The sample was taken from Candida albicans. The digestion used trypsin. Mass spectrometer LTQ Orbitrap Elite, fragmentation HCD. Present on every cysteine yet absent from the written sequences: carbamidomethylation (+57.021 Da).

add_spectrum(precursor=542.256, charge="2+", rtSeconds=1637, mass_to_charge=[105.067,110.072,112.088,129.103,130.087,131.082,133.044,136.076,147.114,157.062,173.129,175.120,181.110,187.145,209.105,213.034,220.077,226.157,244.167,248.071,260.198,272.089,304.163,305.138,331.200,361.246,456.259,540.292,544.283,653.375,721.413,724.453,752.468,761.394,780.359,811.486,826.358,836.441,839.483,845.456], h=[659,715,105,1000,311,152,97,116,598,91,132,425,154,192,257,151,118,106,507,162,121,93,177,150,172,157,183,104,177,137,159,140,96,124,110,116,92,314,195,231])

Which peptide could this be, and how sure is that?
- SCDSSSVTLK [99%]

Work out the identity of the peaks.
- 147.11: y1
- 260.20: y2
- 361.25: y3
- 721.41: y7
- 836.44: y8
- 248.07: b2
- 129.10: y1-H2O
- 130.09: y1-NH3
- 220.08: a2
- 133.04: imm. C(cam)
Another precursor seems to contribute: RPTANLVSPK, 2+, precursor 541.82. Ions: y2 244.17, y3 331.20, b5 540.29, b6 653.38, b8 839.48